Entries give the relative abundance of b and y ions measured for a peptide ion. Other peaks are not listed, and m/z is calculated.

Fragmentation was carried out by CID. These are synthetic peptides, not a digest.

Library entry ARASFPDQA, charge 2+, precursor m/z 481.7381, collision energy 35
- 218.114 (400) <y2>
- 228.146 (200) <b2>
- 315.672 (500) <b6²⁺>
- 333.140 (100) <y3>
- 373.185 (600) <b7²⁺>
- 386.215 (400) <b4>
- 430.193 (4399) <y4>
- 437.214 (9999) <b8²⁺>
- 446.220 (100) <y8²⁺>
- 533.283 (7597) <b5>
- 577.262 (300) <y5>
- 630.336 (300) <b6>
- 735.331 (200) <y7>
- 745.363 (1300) <b7>
- 873.421 (100) <b8>

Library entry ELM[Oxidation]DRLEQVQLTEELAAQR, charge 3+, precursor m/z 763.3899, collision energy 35
- 303.178 (1200) <y2>
- 374.215 (3999) <y3>
- 445.252 (4099) <y4>
- 459.238 (200) <y8²⁺>
- 515.780 (100) <y9²⁺>
- 516.245 (400) <b8²⁺>
- 558.336 (1800) <y5>
- 565.779 (800) <b9²⁺>
- 579.809 (200) <y10²⁺>
- 629.808 (1400) <b10²⁺>
- 661.297 (200) <b5>
- 686.350 (3999) <b11²⁺>
- 687.378 (3000) <y6>
- 693.373 (500) <y12²⁺>
- 736.874 (2199) <b12²⁺>
- 774.381 (100) <b6>
- 801.396 (500) <b13²⁺>
- 814.436 (100) <y14²⁺>
- 816.421 (1800) <y7>
- 865.917 (3999) <b14²⁺>
- 892.487 (100) <y15²⁺>
- 903.424 (300) <b7>
- 917.469 (2099) <y8>
- 922.459 (7699) <b15²⁺>
- 950.000 (700) <y16²⁺>
- 957.977 (9999) <b16²⁺>
- 993.496 (3798) <b17²⁺>
- 1023.518 (400) <y17²⁺>
- 1030.553 (1400) <y9>
- 1031.483 (1100) <b8>
- 1057.525 (2600) <b18²⁺>
- 1080.060 (200) <y18²⁺>
- 1130.551 (800) <b9>
- 1158.611 (400) <y10>
- 1258.610 (400) <b10>
- 1371.694 (200) <b11>

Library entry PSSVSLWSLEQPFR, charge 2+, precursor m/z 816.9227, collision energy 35
- 272.124 (200) <b3>
- 322.187 (100) <y2>
- 371.193 (700) <b4>
- 419.240 (5497) <y3>
- 458.225 (500) <b5>
- 547.299 (4599) <y4>
- 571.309 (1200) <b6>
- 676.341 (4299) <y5>
- 757.388 (2400) <b7>
- 768.396 (200) <y13²⁺>
- 789.425 (3000) <y6>
- 844.420 (700) <b8>
- 876.457 (9999) <y7>
- 957.504 (600) <b9>
- 1062.537 (9999) <y8>
- 1086.547 (2199) <b10>
- 1175.621 (2600) <y9>
- 1214.605 (3401) <b11>
- 1262.653 (4099) <y10>
- 1311.658 (200) <b12>
- 1361.721 (300) <y11>
- 1448.753 (600) <y12>
- 1458.726 (600) <b13>

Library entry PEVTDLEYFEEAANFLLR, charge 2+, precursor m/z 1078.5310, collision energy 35
- 326.171 (500) <b3>
- 401.287 (900) <y3>
- 427.219 (800) <b4>
- 531.783 (400) <y9²⁺>
- 542.246 (1999) <b5>
- 548.355 (900) <y4>
- 605.317 (400) <y10²⁺>
- 655.330 (600) <b6>
- 662.398 (2400) <y5>
- 686.848 (500) <y11²⁺>
- 733.436 (2900) <y6>
- 751.370 (600) <y12²⁺>
- 784.372 (2199) <b7>
- 804.473 (2800) <y7>
- 865.425 (1500) <y14²⁺>
- 915.949 (800) <y15²⁺>
- 933.515 (3899) <y8>
- 947.436 (9999) <b8>
- 965.483 (4599) <y16²⁺>
- 1030.005 (300) <y17²⁺>
- 1062.558 (3798) <y9>
- 1094.504 (500) <b9>
- 1209.626 (4499) <y10>
- 1223.547 (1300) <b10>
- 1352.589 (1500) <b11>
- 1372.690 (4299) <y11>
- 1423.626 (1500) <b12>
- 1494.663 (600) <b13>
- 1501.732 (2600) <y12>
- 1608.706 (400) <b14>
- 1614.816 (1400) <y13>
- 1729.843 (800) <y14>
- 1755.775 (700) <b15>
- 1830.891 (600) <y15>
- 1868.859 (400) <b16>
- 1929.959 (100) <y16>

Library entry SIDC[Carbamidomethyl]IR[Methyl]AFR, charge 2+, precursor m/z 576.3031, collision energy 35
- 175.119 (300) <y1>
- 201.123 (200) <b2>
- 316.150 (200) <b3>
- 322.187 (200) <y2>
- 338.716 (100) <y5²⁺>
- 393.224 (1000) <y3>
- 418.732 (9999) <y6²⁺>
- 476.181 (900) <b4>
- 489.247 (200) <b8²⁺>
- 532.787 (500) <y8²⁺>
- 563.341 (100) <y4>
- 759.382 (500) <b6>
- 830.419 (200) <b7>
- 977.487 (1300) <b8>

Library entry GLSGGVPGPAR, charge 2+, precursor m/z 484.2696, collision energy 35
- 171.113 (200) <b2>
- 258.145 (200) <b3>
- 355.701 (200) <y8²⁺>
- 372.188 (200) <b5>
- 399.217 (1000) <y9²⁺>
- 400.230 (300) <y4>
- 471.256 (6201) <b6>
- 497.283 (9999) <y5>
- 568.309 (900) <b7>
- 596.352 (400) <y6>
- 653.373 (500) <y7>
- 710.394 (600) <y8>
- 797.426 (800) <y9>

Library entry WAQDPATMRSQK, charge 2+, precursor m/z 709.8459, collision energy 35
- 258.124 (500) <b2>
- 362.203 (200) <y3>
- 386.182 (500) <b3>
- 459.745 (1300) <y8²⁺>
- 501.209 (3501) <b4>
- 517.258 (200) <y9²⁺>
- 518.305 (300) <y4>
- 572.764 (900) <b10²⁺>
- 581.288 (1100) <y10²⁺>
- 616.806 (800) <y11²⁺>
- 636.793 (900) <b11²⁺>
- 649.345 (400) <y5>
- 669.299 (300) <b6>
- 750.393 (400) <y6>
- 770.347 (100) <b7>
- 821.430 (200) <y7>
- 901.387 (500) <b8>
- 918.483 (9999) <y8>
- 1033.510 (1100) <y9>
- 1057.488 (200) <b9>
- 1144.520 (300) <b10>
- 1161.568 (300) <y10>
- 1272.579 (300) <b11>

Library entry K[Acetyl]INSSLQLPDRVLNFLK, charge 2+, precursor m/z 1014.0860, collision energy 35
- 398.240 (900) <b3>
- 407.265 (900) <y3>
- 485.272 (600) <b4>
- 512.295 (200) <b9²⁺>
- 521.308 (1200) <y4>
- 551.324 (100) <y9²⁺>
- 572.304 (400) <b5>
- 607.866 (200) <y10²⁺>
- 634.392 (1000) <y5>
- 647.859 (100) <b11²⁺>
- 685.388 (500) <b6>
- 697.394 (400) <b12²⁺>
- 728.438 (300) <y12²⁺>
- 733.461 (500) <y6>
- 753.936 (300) <b13²⁺>
- 771.954 (500) <y13²⁺>
- 810.957 (600) <b14²⁺>
- 813.446 (1500) <b7>
- 815.470 (1100) <y14²⁺>
- 872.491 (3501) <y15²⁺>
- 884.491 (2800) <b15²⁺>
- 889.562 (4899) <y7>
- 926.531 (2500) <b8>
- 929.033 (1000) <y16²⁺>
- 941.033 (800) <b16²⁺>
- 1004.589 (1500) <y8>
- 1023.583 (100) <b9>
- 1101.641 (9999) <y9>
- 1138.610 (800) <b10>
- 1214.726 (3798) <y10>
- 1294.711 (700) <b11>
- 1342.784 (2099) <y11>
- 1393.780 (1300) <b12>
- 1455.868 (1100) <y12>
- 1506.864 (2500) <b13>
- 1542.900 (600) <y13>
- 1620.907 (1400) <b14>
- 1629.932 (400) <y14>
- 1743.975 (700) <y15>
- 1767.975 (1000) <b15>
- 1881.059 (600) <b16>

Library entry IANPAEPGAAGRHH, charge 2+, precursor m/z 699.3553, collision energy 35
- 299.171 (500) <b3>
- 353.181 (200) <y7²⁺>
- 396.224 (400) <b4>
- 401.707 (200) <y8²⁺>
- 467.261 (500) <b5>
- 506.258 (400) <y4>
- 550.273 (5698) <y11²⁺>
- 577.295 (500) <y5>
- 596.304 (2099) <b6>
- 607.295 (1700) <y12²⁺>
- 621.821 (1800) <b13²⁺>
- 642.813 (300) <y13²⁺>
- 648.332 (900) <y6>
- 750.378 (200) <b8>
- 802.407 (9999) <y8>
- 821.415 (200) <b9>
- 931.449 (1400) <y9>
- 1002.486 (500) <y10>
- 1099.539 (1200) <y11>
- 1105.575 (800) <b12>
- 1242.634 (1400) <b13>

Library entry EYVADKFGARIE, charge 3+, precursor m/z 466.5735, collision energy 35
- 148.060 (300) <y1>
- 209.126 (100) <y3²⁺>
- 244.645 (200) <y4²⁺>
- 261.145 (100) <y2>
- 273.156 (900) <y5²⁺>
- 293.113 (300) <b2>
- 346.690 (1600) <y6²⁺>
- 353.674 (1300) <b6²⁺>
- 392.182 (600) <b3>
- 410.737 (5297) <y7²⁺>
- 417.246 (2099) <y3>
- 427.208 (200) <b7²⁺>
- 455.719 (700) <b8²⁺>
- 468.251 (100) <y8²⁺>
- 488.283 (600) <y4>
- 503.769 (9999) <y9²⁺>
- 545.304 (3200) <y5>
- 553.304 (2300) <y10²⁺>
- 569.288 (600) <b10²⁺>
- 578.246 (300) <b5>
- 625.830 (1400) <b11²⁺>
- 634.835 (400) <y11²⁺>
- 692.373 (800) <y6>
- 706.341 (3200) <b6>

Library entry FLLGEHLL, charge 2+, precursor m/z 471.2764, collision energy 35
- 245.186 (100) <y2>
- 261.160 (4299) <b2>
- 341.200 (400) <y6²⁺>
- 374.244 (1000) <b3>
- 382.245 (200) <y3>
- 405.729 (500) <b7²⁺>
- 431.265 (100) <b4>
- 511.287 (200) <y4>
- 568.309 (3100) <y5>
- 681.393 (9999) <y6>
- 697.367 (200) <b6>
- 794.477 (200) <y7>
- 810.451 (500) <b7>